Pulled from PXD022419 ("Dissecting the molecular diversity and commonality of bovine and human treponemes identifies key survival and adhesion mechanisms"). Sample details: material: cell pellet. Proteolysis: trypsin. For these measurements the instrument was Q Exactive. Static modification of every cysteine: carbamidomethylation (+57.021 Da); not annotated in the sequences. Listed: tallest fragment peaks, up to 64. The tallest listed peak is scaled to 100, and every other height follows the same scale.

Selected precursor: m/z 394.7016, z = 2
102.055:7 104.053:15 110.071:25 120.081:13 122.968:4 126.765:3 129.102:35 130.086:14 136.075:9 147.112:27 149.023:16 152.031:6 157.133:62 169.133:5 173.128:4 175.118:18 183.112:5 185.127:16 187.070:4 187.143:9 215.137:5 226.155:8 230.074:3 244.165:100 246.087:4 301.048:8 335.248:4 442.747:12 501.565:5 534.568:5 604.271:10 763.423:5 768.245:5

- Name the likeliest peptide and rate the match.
  1. ALMNDPK (85%)

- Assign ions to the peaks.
  y2 = 244.165, a2 = 157.133, y1-H2O = 129.102, y1 = 147.112, b2 = 185.127, immonium M = 104.053, y1-NH3 = 130.086, y5 = 604.271, y2-H2O = 226.155